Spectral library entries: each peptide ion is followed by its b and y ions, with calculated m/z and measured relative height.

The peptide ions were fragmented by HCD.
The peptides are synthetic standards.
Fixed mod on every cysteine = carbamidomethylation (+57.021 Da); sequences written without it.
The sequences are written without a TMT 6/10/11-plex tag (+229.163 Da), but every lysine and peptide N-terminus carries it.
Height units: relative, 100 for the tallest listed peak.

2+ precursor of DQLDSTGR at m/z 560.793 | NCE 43
175.119/35.0% [y1]
232.140/7.0% [y2]
333.188/5.0% [y3]
345.197/38.0% [b1]
420.220/100.0% [y4]
473.256/45.0% [b2]
535.247/8.0% [y5]
586.340/18.0% [b3]
648.331/7.0% [y6]
701.367/65.0% [b4]
776.390/32.0% [y7]
788.399/14.0% [b5]
889.446/4.0% [b6]

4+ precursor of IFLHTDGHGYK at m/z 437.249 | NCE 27
270.173/8.0% [y2 2+]
298.684/4.0% [y3 2+]
343.254/18.0% [b1]
367.213/13.0% [y4 2+]
370.736/28.0% [b4 2+]
376.276/100.0% [y1]
381.863/45.0% [y8 3+]
384.212/58.0% [b8 3+]
395.724/26.0% [y5 2+]
403.219/27.0% [b9 3+]
419.558/3.0% [y9 3+]
421.260/8.0% [b5 2+]
453.238/18.0% [y6 2+]
457.573/9.0% [b10 3+]
468.580/3.0% [y10 3+]
478.774/19.0% [b6 2+]
490.323/57.0% [b2]
503.761/94.0% [y7 2+]
507.285/36.0% [b7 2+]
539.339/31.0% [y2]
572.291/29.0% [y8 2+]
575.814/9.0% [b8 2+]
596.361/57.0% [y3]
603.407/57.0% [b3]
604.325/13.0% [b9 2+]
628.833/2.0% [y9 2+]
702.367/2.0% [y10 2+]
740.466/2.0% [b4]
790.441/1.0% [y5]
905.468/1.0% [y6]
1013.562/2.0% [b7]

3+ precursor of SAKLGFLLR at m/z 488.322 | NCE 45
175.119/100.0% [y1]
288.203/8.0% [y2]
317.202/15.0% [b1]
373.252/24.0% [b3 2+]
388.239/11.0% [b2]
401.287/5.0% [y3]
429.794/14.0% [b4 2+]
458.305/76.0% [b5 2+]
531.839/35.0% [b6 2+]
538.363/1.0% [y7 2+]
548.355/5.0% [y4]
573.882/4.0% [y8 2+]
588.381/14.0% [b7 2+]
605.377/15.0% [y5]
718.461/14.0% [y6]
745.497/2.0% [b3]
858.581/1.0% [b4]
915.603/3.0% [b5]
1062.671/2.0% [b6]

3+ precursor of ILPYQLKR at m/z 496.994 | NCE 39
175.119/34.6% [y1]
343.254/38.5% [b1]
456.338/100.0% [b2]
517.321/46.1% [y6 2+]
573.863/42.3% [y7 2+]
657.931/19.2% [b7 2+]
716.454/15.4% [b4]
844.513/7.7% [b5]
1033.636/11.5% [y6]

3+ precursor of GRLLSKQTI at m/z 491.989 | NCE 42
132.102/80.7% [y1]
222.150/100.0% [b2 2+]
233.150/54.8% [y2]
278.692/16.1% [b3 2+]
287.192/22.6% [b1]
335.234/12.9% [b4 2+]
378.750/19.4% [b5 2+]
443.293/38.7% [b2]
557.379/64.5% [b6 2+]
669.461/12.9% [b4]
718.466/22.6% [y4]
756.493/83.9% [b5]
805.498/58.1% [y5]
918.582/35.5% [y6]
1031.666/16.1% [y7]

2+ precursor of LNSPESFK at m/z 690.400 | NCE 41
343.254/85.0% [b1]
376.276/76.0% [y1]
418.739/2.0% [y5 2+]
457.297/100.0% [b2]
523.344/38.0% [y2]
544.329/57.0% [b3]
610.376/66.0% [y3]
641.382/2.0% [b4]
739.419/13.0% [y4]
770.425/27.0% [b5]
836.472/77.0% [y5]
857.457/20.0% [b6]
923.504/25.0% [y6]
1004.525/8.0% [b7]
1037.547/21.0% [y7]